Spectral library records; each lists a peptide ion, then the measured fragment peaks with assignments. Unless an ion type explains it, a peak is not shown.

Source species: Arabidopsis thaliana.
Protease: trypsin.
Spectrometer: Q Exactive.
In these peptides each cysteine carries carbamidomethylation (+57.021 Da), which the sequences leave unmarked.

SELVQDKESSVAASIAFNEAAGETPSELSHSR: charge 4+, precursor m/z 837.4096
```
429.228 Th / 7 <b4>
486.238 Th / 9 <y4>
543.269 Th / 6 <b10-18^2>
592.799 Th / 14 <b11-18^2>
601.802 Th / 11 <b11^2>
671.325 Th / 20 <y13^2>
707.347 Th / 17 <b14-18^2>
792.864 Th / 25 <y15^2>
815.386 Th / 6 <y7>
857.402 Th / 7 <y16-18^2>
866.402 Th / 34 <y16^2>
893.413 Th / 6 <y17-17^2>
901.925 Th / 43 <y17^2>
912.461 Th / 70 <y8>
958.469 Th / 6 <y18^2>
1013.505 Th / 52 <y9>
1085.518 Th / 15 <b10-18>
1103.514 Th / 37 <b10>
1142.549 Th / 15 <y10>
1199.574 Th / 100 <y11>
1202.586 Th / 11 <b11>
1270.603 Th / 53 <y12>
1341.639 Th / 37 <y13>
1413.680 Th / 15 <b14-18>
1470.704 Th / 12 <y14>
```
Posterior probability: 0.99